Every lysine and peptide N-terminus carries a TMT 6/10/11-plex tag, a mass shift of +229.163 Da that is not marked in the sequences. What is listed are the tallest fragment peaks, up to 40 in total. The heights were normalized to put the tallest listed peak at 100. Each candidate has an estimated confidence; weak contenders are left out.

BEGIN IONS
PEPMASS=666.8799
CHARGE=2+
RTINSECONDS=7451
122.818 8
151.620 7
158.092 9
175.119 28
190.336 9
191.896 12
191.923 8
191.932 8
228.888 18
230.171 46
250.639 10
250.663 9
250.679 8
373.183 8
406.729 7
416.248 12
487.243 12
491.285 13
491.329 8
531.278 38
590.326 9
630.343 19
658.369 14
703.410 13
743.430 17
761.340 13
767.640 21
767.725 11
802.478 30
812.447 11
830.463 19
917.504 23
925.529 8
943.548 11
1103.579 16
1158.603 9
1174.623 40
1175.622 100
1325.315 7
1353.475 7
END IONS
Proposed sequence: WDVLSLNTR - high
Formula: C57[13C]4H98N15[15N]O17
Precursor mass error: +3.9 ppm
Cleavages seen: 7 of 8
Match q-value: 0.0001
Measured neutral mass: 1331.745 Da
Order taken from the database: N7-T8
Fragment assignments:
158.09	y1-17
175.12	y1
230.17	whole tag
373.18	y3-17
416.25	b1
531.28	b2
590.33	y5
630.34	b3
658.37	parent-17(2+)
703.41	y6
743.43	b4
802.48	y7
812.45	b5-18
830.46	b5
917.50	y8
925.53	b6-18
943.55	b6

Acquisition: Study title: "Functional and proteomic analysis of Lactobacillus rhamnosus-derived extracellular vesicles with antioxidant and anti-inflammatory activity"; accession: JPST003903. Taxonomy: Lacticaseibacillus rhamnosus. Recorded for this sample: strain: BS-Pro-8 (KCTC 15876BP); material: bacterial vesicles (extracellular vesicles and cell-derived vesicles, pooled); method: TMT 6-plex, nano-LC C18, Orbitrap Exploris 480; tmt channels: extracellular vesicles and cell-derived vesicles. Digested with trypsin. The fragments were produced by HCD.